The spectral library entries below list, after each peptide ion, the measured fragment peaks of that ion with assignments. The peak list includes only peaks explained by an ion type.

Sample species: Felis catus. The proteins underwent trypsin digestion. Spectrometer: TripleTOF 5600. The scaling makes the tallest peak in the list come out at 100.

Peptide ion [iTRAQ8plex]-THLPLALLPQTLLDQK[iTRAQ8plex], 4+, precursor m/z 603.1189
110.071 18 imm H
282.181 37 PLA internal
377.230 18 b4^2+
395.248 7 y4-H2O^2+
406.254 15 b1
451.312 41 y1
508.348 12 PLALL internal
515.317 16 a2
525.317 7 b2-H2O
543.319 59 b2
562.345 18 y2-NH3
579.373 24 y2
582.371 9 b8^2+
628.419 15 a3
638.384 9 b3-H2O
656.400 25 b3
694.411 23 y3
866.535 47 b5
909.574 7 a6
919.555 13 b6-H2O
937.579 100 b6
1050.649 70 b7
1163.731 7 b8
Probability: 0.99

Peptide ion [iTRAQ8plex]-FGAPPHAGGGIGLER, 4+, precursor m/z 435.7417
102.054 35 imm E
110.072 80 imm H
175.117 80 y1
287.130 30 y2-NH3
304.163 40 y2
305.213 60 tag ion
424.283 35 a1
452.273 55 b1
457.247 40 y4-NH3
474.272 45 y4
580.341 100 b3
580.818 20 y12^2+
701.403 30 y7
758.408 85 y8
811.430 20 y9-H2O
829.458 95 y9
966.500 45 y10
1063.571 40 y11
Probability: 0.99

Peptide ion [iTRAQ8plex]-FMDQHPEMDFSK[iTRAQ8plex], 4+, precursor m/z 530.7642
102.054 6 imm E
104.055 7 imm M
110.072 100 imm H
358.144 16 PEM internal
381.151 8 DQH internal
424.287 16 a1
451.316 84 y1
452.282 60 b1
538.344 43 y2
583.323 11 b2
698.352 64 b3
826.358 9 b11-H2O^2+
935.477 8 a5
963.471 13 b5
1189.568 16 b7
1435.614 11 b9
Probability: 0.99